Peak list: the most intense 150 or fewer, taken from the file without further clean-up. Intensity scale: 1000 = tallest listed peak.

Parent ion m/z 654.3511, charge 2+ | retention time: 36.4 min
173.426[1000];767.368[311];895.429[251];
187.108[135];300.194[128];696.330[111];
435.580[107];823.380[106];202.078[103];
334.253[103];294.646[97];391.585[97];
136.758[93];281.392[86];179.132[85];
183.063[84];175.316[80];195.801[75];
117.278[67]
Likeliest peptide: SVLLQAAESAYR
Reliability: 90%
Not ruled out: none
PTMs: none
Theoretical neutral mass: 1306.6881 Da
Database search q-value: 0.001
Precursor neutral mass: 1306.688 Da
Peak assignments: y7 at 767.368, y8 at 895.429, b2 at 187.108, b3 at 300.194, y6 at 696.330

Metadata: Foodcrust extracted in 6 M GuHCl, reduced/alkylated (TCEP/CAA), SP3 bead clean-up, trypsin digestion, C18 ZipTip desalting; nanoLC C18 on Orbitrap Fusion, positive mode DDA top12, HCD. Proteins were cut into peptides with trypsin. Instrument: Orbitrap Fusion; fragmentation: HCD.